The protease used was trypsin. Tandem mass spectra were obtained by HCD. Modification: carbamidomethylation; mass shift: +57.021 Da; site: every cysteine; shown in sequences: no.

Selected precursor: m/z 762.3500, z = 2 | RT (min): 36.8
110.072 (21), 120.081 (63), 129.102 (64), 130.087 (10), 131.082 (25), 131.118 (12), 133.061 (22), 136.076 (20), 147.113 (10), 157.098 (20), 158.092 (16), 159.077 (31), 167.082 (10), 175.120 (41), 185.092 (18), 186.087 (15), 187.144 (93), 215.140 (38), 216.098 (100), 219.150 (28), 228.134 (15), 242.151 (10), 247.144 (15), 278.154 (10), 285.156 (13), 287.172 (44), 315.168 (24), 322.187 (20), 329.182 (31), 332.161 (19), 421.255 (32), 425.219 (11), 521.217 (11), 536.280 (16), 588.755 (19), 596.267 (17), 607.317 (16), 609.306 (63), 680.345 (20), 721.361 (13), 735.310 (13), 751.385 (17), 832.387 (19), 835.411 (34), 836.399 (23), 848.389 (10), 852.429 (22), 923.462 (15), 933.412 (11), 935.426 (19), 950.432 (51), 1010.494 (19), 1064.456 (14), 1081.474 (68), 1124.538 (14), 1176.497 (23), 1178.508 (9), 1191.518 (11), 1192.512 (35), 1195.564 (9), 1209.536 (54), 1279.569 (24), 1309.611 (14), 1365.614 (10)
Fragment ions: 120.081 = imm F; 129.102 = int. GV-CO; 131.082 = a2; 157.098 = int. GV; 158.092 = y1-NH3; 159.077 = b2; 175.120 = y1; 186.087 = int. NA; 216.098 = b3; 219.150 = int. VF-CO; 228.134 = int. VQ; 247.144 = int. VF; 285.156 = int. GVQ; 287.172 = a4; 315.168 = b4; 322.187 = y2; 421.255 = y3; 425.219 = b5-H2O; 536.280 = y4; 596.267 = y10-H2O²⁺; 607.317 = y5; 721.361 = y6; 835.411 = y7; 933.412 = y8-NH3; 950.432 = y8; 1064.456 = y9-NH3; 1081.474 = y9; 1191.518 = y10-H2O; 1192.512 = y10-NH3; 1209.536 = y10; 1365.614 = y12
Likeliest peptide: SAGVQMDNNADVFR (0.99)
Modified residues: none | Molecular formula: C62H98N20O23S | Theoretical neutral mass: 1522.6834 Da | Precursor mass error: +1.3 ppm | Explained intensity: 57% | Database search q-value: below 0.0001 | Order not fixed by the main ion series: S1-A2